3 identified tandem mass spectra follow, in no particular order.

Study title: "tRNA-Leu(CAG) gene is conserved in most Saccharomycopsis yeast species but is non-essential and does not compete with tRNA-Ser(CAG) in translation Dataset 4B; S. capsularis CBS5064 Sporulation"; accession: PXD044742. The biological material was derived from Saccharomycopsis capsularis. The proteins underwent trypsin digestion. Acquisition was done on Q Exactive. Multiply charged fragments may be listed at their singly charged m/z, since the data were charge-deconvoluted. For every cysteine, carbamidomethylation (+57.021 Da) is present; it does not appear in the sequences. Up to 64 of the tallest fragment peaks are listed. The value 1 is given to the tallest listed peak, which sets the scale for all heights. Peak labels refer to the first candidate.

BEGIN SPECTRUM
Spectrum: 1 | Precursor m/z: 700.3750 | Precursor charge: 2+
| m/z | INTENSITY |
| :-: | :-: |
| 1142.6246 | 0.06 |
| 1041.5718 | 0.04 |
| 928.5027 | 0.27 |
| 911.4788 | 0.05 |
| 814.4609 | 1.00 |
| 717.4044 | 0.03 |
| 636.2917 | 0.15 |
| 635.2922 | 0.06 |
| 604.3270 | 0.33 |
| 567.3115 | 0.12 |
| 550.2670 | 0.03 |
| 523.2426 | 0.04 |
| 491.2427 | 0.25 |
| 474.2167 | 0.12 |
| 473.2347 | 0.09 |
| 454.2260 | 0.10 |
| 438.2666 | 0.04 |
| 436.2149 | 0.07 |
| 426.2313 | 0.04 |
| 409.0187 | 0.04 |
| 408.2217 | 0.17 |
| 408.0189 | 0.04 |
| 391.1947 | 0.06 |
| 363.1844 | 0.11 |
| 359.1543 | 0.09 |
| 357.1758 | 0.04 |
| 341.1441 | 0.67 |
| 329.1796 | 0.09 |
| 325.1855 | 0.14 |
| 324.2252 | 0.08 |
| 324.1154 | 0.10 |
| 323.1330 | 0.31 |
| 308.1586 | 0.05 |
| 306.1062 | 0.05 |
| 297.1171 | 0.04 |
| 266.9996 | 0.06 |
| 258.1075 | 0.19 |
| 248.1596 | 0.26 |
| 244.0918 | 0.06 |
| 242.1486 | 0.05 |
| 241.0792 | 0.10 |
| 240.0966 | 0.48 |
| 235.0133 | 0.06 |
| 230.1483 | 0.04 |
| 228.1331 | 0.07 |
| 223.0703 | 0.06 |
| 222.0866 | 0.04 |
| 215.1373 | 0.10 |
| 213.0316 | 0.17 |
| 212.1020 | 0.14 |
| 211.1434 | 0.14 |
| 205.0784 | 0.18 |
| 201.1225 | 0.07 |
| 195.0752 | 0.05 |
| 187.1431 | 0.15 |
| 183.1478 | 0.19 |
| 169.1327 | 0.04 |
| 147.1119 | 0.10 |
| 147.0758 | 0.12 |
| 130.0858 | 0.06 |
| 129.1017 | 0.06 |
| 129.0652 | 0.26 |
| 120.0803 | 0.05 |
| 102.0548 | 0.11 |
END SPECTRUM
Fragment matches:
m/z 814.4609: y7
m/z 341.1441: b3-H2O
m/z 240.0966: b2-H2O
m/z 604.3270: y5
m/z 928.5027: y8
m/z 248.1596: y2
m/z 491.2427: y4
m/z 258.1075: b2
m/z 183.1478: int(PI-CO)
m/z 187.1431: int(TL-CO)
m/z 211.1434: int(PI)
m/z 325.1855: int(LNP)
m/z 212.1020: int(NP)
m/z 474.2167: y4-NH3
m/z 567.3115: int(PIIQD)
m/z 363.1844: y3
m/z 102.0548: a1
m/z 454.2260: b4-H2O
m/z 241.0792: b2-NH3
m/z 215.1373: int(TL)
m/z 147.1119: y1
m/z 329.1796: int(TLN)
m/z 473.2347: y4-H2O
m/z 359.1543: b3
m/z 324.2252: int(PII)
m/z 228.1331: int(LN)
m/z 130.0858: y1-NH3
m/z 1142.6246: y10
m/z 129.1017: y1-H2O
m/z 244.0918: int(QD)
m/z 242.1486: int(IQ)
m/z 911.4788: y8-NH3
m/z 357.1758: int(IQD)
m/z 438.2666: int(LNPI)
m/z 426.2313: int(TLNP)
m/z 230.1483: y2-H2O
m/z 717.4044: y6
Assignment: EQTLNPIIQDTK 99%
Calculated monoisotopic mass: 1398.7355 Da
Backbone bonds with an ion: 10 of 11

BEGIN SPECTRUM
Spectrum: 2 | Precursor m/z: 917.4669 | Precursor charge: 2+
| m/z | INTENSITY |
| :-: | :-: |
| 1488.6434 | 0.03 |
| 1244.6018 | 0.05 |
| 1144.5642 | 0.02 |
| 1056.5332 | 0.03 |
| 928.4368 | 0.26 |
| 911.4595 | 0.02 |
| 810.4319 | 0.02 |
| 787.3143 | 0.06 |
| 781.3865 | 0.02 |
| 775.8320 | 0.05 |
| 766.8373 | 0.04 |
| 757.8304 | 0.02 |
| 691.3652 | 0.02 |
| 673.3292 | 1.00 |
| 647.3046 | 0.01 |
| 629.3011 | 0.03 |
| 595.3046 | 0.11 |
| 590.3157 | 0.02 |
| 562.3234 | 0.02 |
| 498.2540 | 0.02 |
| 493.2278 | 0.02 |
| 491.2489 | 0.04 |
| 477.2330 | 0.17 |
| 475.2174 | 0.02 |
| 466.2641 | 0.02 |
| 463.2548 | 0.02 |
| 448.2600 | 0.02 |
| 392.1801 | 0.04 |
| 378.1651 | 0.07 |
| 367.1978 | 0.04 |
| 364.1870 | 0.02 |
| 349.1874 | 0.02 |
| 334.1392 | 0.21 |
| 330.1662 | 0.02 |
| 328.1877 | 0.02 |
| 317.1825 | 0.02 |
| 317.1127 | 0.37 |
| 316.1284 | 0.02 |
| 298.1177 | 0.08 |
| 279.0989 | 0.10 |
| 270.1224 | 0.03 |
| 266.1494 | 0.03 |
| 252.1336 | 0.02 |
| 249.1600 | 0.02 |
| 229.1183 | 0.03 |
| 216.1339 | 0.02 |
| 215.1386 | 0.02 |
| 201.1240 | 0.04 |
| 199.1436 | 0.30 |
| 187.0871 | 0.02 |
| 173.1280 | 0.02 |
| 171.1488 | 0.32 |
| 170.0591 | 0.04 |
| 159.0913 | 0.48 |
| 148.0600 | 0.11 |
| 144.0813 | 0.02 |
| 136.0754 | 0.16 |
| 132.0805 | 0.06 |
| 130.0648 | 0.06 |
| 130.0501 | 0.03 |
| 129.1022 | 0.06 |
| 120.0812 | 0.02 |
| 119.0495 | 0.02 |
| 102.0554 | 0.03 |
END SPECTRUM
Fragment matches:
m/z 159.0913: W immonium
m/z 171.1488: a2
m/z 199.1436: b2
m/z 928.4368: y8
m/z 334.1392: y2
m/z 477.2330: b4
m/z 136.0754: Y immonium
m/z 595.3046: int(PPATVE)
m/z 148.0600: y1
m/z 279.0989: int(YD)
m/z 378.1651: int(VYD)
m/z 1244.6018: y11
m/z 201.1240: int(TV)
m/z 367.1978: int(PPAT)
m/z 392.1801: int(YDI)
m/z 491.2489: int(VYDI)
m/z 102.0554: E immonium
m/z 229.1183: int(DI)
m/z 1056.5332: y9
m/z 266.1494: int(PPA)
m/z 130.0501: y1-H2O
m/z 466.2641: int(PPATV)
m/z 316.1284: y2-H2O
m/z 173.1280: int(TV-CO)
m/z 330.1662: int(DIT)
m/z 216.1339: int(SK)
m/z 215.1386: int(IT)
m/z 317.1825: int(TSK)
m/z 590.3157: b5
m/z 498.2540: int(PATVE)
m/z 562.3234: a5
m/z 493.2278: int(YDIT)
m/z 691.3652: b6
Assignment: VVYDITSKPPATVEWE 99%
Calculated monoisotopic mass: 1832.9196 Da
Backbone bonds with an ion: 8 of 15

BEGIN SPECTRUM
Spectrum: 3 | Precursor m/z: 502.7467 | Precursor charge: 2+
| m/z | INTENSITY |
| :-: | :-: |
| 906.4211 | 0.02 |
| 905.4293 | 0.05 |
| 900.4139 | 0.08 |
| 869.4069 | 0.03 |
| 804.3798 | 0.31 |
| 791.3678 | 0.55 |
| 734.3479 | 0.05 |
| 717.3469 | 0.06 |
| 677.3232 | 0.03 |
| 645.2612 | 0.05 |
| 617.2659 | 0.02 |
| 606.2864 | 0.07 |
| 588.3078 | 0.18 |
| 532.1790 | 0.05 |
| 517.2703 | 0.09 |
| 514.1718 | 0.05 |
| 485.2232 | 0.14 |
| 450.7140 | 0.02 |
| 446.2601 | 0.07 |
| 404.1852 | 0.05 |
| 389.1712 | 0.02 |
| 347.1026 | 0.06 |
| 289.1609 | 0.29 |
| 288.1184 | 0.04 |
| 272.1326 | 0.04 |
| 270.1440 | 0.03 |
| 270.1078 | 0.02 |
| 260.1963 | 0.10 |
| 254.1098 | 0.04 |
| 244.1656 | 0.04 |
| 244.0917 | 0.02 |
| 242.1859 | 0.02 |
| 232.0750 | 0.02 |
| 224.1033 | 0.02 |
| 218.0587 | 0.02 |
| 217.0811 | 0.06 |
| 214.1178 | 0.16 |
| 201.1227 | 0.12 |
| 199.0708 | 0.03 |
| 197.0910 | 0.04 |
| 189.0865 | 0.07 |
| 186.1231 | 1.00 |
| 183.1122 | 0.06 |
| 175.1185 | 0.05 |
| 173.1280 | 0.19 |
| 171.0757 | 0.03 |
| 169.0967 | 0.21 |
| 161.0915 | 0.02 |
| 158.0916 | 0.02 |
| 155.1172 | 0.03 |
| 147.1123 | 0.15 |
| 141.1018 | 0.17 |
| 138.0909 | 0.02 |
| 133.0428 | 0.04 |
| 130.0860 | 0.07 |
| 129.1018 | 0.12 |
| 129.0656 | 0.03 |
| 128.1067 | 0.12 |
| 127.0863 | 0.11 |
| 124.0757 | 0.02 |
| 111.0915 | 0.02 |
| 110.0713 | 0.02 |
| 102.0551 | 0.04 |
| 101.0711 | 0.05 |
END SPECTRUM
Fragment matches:
m/z 186.1231: a2
m/z 791.3678: y8
m/z 214.1178: b2
m/z 147.1123: y1
m/z 129.1018: y1-H2O
m/z 260.1963: y2
m/z 606.2864: y5
m/z 130.0860: y1-NH3
m/z 446.2601: y4
m/z 347.1026: int(CGE)
m/z 734.3479: y7
m/z 101.0711: int(GA-CO)
m/z 133.0428: C(cam) immonium
m/z 254.1098: b3-NH3
m/z 197.0910: b2-NH3
m/z 102.0551: E immonium
m/z 129.0656: int(GA)
m/z 677.3232: y6
m/z 242.1859: y2-H2O
m/z 232.0750: int(AC)
m/z 218.0587: int(CG)
Assignment: NVGGACGEIK 98%
Calculated monoisotopic mass: 1003.4757 Da
Backbone bonds with an ion: 7 of 9